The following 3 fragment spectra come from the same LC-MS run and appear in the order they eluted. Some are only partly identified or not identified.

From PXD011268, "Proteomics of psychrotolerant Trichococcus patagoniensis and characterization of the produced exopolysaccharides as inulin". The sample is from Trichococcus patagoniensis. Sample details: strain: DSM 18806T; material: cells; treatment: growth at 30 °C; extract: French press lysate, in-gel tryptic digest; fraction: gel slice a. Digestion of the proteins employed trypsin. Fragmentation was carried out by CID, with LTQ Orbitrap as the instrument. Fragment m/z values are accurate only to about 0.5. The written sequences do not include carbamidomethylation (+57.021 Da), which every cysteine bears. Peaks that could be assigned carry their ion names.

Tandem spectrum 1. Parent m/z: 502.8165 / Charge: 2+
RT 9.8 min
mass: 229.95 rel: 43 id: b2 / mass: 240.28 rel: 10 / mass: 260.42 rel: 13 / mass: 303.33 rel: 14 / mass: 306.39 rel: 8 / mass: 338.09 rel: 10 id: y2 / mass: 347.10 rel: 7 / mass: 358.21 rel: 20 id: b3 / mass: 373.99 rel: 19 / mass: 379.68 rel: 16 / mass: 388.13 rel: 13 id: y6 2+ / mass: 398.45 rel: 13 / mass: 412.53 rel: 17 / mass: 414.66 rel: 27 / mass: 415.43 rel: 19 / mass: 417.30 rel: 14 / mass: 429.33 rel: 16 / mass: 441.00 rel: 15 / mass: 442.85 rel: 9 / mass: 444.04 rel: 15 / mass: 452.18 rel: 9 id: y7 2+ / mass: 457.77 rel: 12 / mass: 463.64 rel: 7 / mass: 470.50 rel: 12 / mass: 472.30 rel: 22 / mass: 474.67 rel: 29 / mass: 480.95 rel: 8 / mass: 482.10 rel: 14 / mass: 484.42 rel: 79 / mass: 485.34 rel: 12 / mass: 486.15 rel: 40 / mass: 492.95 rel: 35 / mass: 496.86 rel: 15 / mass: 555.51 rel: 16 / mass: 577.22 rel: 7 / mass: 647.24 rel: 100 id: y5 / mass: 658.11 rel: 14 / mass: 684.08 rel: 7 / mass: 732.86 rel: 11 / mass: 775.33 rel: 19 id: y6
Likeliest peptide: TKKPVIYR, 70%
Precursor neutral mass: 1003.618 Da

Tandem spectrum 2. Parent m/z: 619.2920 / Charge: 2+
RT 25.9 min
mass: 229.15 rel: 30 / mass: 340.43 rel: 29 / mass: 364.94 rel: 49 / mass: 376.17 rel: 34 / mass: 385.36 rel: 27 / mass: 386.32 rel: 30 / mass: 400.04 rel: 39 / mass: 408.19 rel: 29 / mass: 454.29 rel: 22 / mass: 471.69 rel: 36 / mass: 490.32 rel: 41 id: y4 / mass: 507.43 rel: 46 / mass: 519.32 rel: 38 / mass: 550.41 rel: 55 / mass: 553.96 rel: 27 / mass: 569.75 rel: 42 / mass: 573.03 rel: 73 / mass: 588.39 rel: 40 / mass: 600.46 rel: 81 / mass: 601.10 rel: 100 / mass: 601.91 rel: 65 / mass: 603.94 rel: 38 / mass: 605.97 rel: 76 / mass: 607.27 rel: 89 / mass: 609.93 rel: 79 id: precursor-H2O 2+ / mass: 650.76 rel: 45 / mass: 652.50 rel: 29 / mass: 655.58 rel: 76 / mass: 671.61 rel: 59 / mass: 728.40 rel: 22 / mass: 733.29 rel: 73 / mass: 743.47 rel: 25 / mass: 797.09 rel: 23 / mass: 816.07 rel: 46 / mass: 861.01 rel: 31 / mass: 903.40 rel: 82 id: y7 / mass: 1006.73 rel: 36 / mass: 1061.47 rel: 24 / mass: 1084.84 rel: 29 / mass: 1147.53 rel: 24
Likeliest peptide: GNYSYYLTEK, 60%
Precursor neutral mass: 1236.569 Da

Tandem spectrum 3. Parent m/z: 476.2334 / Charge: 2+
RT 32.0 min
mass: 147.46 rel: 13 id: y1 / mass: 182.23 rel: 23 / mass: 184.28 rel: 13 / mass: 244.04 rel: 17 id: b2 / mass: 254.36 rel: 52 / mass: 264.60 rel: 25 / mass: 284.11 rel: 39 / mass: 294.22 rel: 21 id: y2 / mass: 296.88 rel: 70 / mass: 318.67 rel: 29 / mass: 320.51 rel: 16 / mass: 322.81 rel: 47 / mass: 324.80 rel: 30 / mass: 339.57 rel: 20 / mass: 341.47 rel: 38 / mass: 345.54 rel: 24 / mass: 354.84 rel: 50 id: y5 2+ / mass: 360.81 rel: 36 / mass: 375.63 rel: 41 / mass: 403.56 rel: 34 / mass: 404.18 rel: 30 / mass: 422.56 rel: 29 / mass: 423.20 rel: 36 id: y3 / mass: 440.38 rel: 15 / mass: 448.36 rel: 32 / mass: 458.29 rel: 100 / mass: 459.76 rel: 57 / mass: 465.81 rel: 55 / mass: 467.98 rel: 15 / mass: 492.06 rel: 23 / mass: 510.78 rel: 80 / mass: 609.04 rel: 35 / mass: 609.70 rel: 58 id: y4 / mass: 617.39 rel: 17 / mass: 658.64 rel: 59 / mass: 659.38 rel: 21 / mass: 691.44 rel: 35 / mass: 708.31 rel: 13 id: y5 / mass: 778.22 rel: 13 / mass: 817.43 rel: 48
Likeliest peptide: ENVWEFK, 75%
Precursor neutral mass: 950.452 Da